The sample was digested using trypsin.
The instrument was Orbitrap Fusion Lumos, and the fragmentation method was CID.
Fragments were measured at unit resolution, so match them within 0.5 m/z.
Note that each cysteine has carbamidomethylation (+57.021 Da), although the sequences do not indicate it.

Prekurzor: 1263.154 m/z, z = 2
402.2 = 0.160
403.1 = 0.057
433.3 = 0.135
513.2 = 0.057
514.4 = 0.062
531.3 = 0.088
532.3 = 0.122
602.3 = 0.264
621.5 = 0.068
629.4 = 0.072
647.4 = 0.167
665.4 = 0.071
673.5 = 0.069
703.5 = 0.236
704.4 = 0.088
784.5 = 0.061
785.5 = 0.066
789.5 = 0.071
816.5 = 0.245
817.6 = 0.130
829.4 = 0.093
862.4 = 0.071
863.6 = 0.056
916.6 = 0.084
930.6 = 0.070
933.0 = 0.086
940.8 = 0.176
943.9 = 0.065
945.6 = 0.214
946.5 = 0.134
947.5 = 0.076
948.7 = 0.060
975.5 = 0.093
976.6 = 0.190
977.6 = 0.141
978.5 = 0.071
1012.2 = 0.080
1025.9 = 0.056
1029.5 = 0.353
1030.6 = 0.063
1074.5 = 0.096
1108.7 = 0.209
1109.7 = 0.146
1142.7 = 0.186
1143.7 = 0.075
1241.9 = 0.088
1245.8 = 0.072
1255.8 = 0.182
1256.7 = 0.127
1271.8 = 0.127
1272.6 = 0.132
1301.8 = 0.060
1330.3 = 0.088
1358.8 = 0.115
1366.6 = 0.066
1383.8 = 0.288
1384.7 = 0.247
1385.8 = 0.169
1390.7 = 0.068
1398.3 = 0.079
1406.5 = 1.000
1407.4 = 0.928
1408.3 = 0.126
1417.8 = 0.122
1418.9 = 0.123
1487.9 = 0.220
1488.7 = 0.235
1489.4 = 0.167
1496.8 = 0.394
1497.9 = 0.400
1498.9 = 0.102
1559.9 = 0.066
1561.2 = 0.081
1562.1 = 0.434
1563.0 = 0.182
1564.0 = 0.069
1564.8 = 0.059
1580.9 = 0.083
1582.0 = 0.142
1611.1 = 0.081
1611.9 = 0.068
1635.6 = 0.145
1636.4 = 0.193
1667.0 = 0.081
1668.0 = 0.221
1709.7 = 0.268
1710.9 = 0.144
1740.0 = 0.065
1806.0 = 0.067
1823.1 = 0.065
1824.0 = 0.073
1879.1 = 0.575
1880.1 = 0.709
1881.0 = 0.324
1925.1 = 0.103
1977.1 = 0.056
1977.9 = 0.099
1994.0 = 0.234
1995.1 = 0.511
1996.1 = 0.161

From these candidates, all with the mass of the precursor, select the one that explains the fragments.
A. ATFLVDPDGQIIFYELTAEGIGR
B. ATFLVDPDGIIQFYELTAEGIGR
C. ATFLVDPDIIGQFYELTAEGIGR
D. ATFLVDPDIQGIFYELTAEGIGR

Select B (ATFLVDPDGIIQFYELTAEGIGR). Counting the matched b and y ions gives 20 for A, 24 for B, 21 for C and 19 for D.

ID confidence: almost certain
Explained peaks: y4 402.2; y4+i 403.1; b4 433.3; y5-H2O 513.2; y5 531.3; b5 532.3; y6 602.3; b6-H2O 629.4; b6 647.4; y7 703.5; y7+i 704.4; y8 816.5; y8+i 817.6; b9 916.6; y9 945.6; y9+i 946.5; b10 1029.5; b10+i 1030.6; y10 1108.7; y10+i 1109.7; b11 1142.7; b11+i 1143.7; y11 1255.8; y11+i 1256.7; y12-NH3 1366.6; y12 1383.8; y12+i 1384.7; b13 1417.8; b13+i 1418.9; y13 1496.8; y13+i 1497.9; b14 1580.9; y15 1667.0; b16-NH3 1806.0; b16 1823.1; b16+i 1824.0; y17 1879.1; y17+i 1880.1; y18 1994.0; b18 1995.1; b18+i 1996.1